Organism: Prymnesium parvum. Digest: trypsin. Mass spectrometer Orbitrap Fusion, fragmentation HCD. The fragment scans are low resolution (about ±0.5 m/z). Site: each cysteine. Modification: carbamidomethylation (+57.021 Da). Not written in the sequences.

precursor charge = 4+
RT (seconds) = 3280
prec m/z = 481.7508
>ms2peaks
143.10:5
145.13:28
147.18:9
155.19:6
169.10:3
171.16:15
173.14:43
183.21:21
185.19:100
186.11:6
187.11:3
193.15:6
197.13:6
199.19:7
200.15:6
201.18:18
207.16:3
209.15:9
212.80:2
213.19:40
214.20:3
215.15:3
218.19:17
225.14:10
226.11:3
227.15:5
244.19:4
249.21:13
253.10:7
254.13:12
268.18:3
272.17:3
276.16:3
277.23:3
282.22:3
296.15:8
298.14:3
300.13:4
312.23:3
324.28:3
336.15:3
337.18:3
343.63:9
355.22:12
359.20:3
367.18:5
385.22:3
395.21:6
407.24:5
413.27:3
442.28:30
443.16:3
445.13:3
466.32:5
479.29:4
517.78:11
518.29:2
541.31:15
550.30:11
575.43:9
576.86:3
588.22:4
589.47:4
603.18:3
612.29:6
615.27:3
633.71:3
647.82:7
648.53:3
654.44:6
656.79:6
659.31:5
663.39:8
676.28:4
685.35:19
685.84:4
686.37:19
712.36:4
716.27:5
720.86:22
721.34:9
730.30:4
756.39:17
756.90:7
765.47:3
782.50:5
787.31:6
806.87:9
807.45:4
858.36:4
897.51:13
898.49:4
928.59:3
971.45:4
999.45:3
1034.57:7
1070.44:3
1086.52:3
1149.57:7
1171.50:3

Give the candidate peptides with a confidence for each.
LVVTAAGYDHDQLVSHAK, 99%

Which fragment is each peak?
147.18 is y1 +K, 218.19 is y2 +A, 355.22 is y3 +H, 442.28 is y4 +S, 541.31 is y5 +V, 654.44 is y6 +L, 782.50 is y7 +Q, 897.51 is y8 +D, 1034.57 is y9 +H, 517.78 is y9^2, 1149.57 is y10 +D, 575.43 is y10^2, 685.35 is y12^2 +GY, 720.86 is y13^2 +A, 756.39 is y14^2 +A, 806.87 is y15^2 +T, 213.19 is b2 +LV, 312.23 is b3 +V, 413.27 is b4 +T, 201.18 is y2-NH3, 765.47 is y7-NH3, 466.32 is b5-H2O, 185.19 is a2, 443.16 is y4 isotope, 898.49 is y8 isotope